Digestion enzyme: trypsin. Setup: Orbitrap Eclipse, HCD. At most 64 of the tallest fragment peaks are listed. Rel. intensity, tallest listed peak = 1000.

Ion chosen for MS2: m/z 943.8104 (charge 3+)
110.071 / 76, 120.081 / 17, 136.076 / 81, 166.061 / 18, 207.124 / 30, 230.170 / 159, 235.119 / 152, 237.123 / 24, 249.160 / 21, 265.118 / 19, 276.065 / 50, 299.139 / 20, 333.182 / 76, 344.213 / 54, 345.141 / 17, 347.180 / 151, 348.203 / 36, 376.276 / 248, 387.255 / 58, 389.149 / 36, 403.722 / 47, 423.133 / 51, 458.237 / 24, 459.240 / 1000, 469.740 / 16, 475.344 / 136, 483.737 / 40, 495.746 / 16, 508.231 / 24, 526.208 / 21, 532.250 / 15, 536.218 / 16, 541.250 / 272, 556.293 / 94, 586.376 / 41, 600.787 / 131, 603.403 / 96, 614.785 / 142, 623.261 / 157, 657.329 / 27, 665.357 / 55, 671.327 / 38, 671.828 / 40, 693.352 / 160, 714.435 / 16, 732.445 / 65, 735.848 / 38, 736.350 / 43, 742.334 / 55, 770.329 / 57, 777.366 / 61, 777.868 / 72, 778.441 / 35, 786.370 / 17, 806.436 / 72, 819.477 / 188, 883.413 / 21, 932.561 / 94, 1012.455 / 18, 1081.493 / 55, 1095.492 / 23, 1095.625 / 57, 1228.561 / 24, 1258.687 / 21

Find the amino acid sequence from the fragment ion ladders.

The uncharged mass of the precursor at m/z 943.8104 (3+) is 2828.409 Da.

With water plus a proton (19.018) as the starting point, the y ladder from the C-terminus reads:
y1 376.276: +357.258 = K(+229.16)
y2 475.344: +99.068 = V
y3 603.403: +128.059 = Q
y4 732.445: +129.042 = E
y5 819.477: +87.032 = S
y6 932.561: +113.084 = L/I
y7 1095.625: +163.064 = Y
y8 1258.687: +163.062 = Y
Taking the last y ion from MH+ leaves 1570.73 = an open gap

From a start of one proton (1.007), the b ions read from the N-terminal end:
b1 344.213: +343.206 = N with the terminal +229.16
b2 459.240: +115.027 = D
b3 556.293: +97.053 = P
b4 693.352: +137.059 = H
b5 806.436: +113.084 = L/I
b7 1081.493: +275.057 = possibly C(+57.02) + D (order not shown)
b8 1228.561: +147.068 = F

Given the precursor mass, the b ion at 1228.561 and the y ion at 1258.687 break bonds that are 343.18 apart: an open gap

Together the steps give [+229.1629]-NDPHL[275.057]F[343.18]YYLSEQVK[+229.1629], with each open stretch written as its mass. L is written for L/I.

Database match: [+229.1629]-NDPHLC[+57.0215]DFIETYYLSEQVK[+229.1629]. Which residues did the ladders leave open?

Gap 275.057 -> C[+57.0215]D (275.058)
Gap 343.18 -> IET (343.174)
The whole peptide comes to 2828.410 Da, against 2828.409 measured.

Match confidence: 99%
Peak labels:
y1 +K[+229.1629] 376.276
y2 +V 475.344
y3 +Q 603.403
y4 +E 732.445
y5 +S 819.477
y6 +L 932.561
y7 +Y 1095.625
y8 +Y 1258.687
b1 +[+229.1629]-N 344.213
b2 +D 459.240
b3 +P 556.293
b4 +H 693.352
b4 2+ 347.180
b5 +L 806.436
b5 2+ 403.722
b6 2+ +C[+57.0215] 483.737
b7 +D 1081.493
b7 2+ 541.250
b8 +F 1228.561
b8 2+ 614.785
b9 2+ +I 671.327
b10 2+ +E 735.848
b11 2+ +T 786.370
y3-NH3 586.376
y4-H2O 714.435
b7-H2O 2+ 532.250
b11-H2O 2+ 777.366
a4 665.357
a5 778.441
internal-PH-CO 207.124
internal-PH 235.119
internal-TY-CO 237.123
internal-TY 265.118
internal-C[+57.0215]D 276.065
internal-SEQ 345.141
internal-PHL 348.203
internal-LC[+57.0215]D 389.149
internal-C[+57.0215]DF 423.133
internal-PHLC[+57.0215] 508.231
internal-HLC[+57.0215]D 526.208
internal-LC[+57.0215]DF 536.218
internal-PHLC[+57.0215]D 623.261
internal-PHLC[+57.0215]DF 770.329
immonium H 110.071
immonium F 120.081
immonium Y 136.076
cleaved tag 230.170
b9 2+ M+1 671.828
b10 2+ M+1 736.350
b11-H2O 2+ M+1 777.868